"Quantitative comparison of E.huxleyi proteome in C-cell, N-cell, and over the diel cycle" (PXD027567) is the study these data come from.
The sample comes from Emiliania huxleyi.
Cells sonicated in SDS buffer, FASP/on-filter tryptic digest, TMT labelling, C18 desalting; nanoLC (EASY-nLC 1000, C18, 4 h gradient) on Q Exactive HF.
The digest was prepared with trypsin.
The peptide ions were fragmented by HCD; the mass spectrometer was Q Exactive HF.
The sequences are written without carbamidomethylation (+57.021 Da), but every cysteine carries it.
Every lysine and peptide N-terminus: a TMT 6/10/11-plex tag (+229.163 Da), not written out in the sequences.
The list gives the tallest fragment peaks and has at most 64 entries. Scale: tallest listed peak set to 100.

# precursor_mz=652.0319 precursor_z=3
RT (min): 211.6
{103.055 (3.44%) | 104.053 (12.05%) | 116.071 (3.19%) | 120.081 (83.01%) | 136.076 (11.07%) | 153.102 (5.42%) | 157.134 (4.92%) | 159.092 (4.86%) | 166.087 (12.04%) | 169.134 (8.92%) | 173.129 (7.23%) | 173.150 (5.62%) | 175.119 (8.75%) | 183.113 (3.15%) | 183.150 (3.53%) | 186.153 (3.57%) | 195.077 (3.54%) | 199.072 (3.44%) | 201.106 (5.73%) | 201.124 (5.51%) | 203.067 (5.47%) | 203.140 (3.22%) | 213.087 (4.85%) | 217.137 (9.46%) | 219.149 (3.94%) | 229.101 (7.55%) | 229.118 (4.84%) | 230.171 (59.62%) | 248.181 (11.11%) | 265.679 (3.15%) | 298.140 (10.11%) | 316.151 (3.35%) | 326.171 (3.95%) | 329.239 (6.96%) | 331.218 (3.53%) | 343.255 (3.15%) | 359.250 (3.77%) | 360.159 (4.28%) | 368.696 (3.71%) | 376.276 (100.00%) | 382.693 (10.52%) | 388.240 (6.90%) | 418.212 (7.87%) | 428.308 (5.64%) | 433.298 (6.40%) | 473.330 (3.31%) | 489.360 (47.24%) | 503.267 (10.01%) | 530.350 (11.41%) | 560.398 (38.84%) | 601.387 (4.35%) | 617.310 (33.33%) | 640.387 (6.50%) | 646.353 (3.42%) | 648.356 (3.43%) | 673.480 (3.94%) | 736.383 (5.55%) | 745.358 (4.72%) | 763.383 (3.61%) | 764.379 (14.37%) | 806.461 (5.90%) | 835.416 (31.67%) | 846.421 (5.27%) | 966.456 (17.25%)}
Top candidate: TGDNFAMLDSLALK (confidence 99%)
PTMs: only the fixed ones; Formula: C81[13C]8H146N18[15N]2O26S; Theoretical neutral mass: 1953.0647 Da; Precursor error: +4.7 ppm; Share of listed intensity explained: 69%; Bonds covered: 11 of 13; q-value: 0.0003
Peaks accounted for: [(104.053, "Imm-M"), (120.081, "Imm-F"), (173.129, "SL-CO internal"), (183.113, "SL-H2O internal"), (201.124, "SL internal"), (203.067, "DS internal"), (229.118, "LD internal"), (230.171, "cleaved tag"), (298.140, "LDS-H2O internal"), (316.151, "LDS internal"), (331.218, "b1"), (359.250, "y1-NH3"), (360.159, "MLD internal"), (376.276, "y1"), (388.240, "b2"), (489.360, "y2"), (503.267, "b3"), (560.398, "y3"), (617.310, "b4"), (646.353, "prec-NH3³⁺"), (673.480, "y4"), (736.383, "a5"), (764.379, "b5"), (835.416, "b6"), (966.456, "b7")]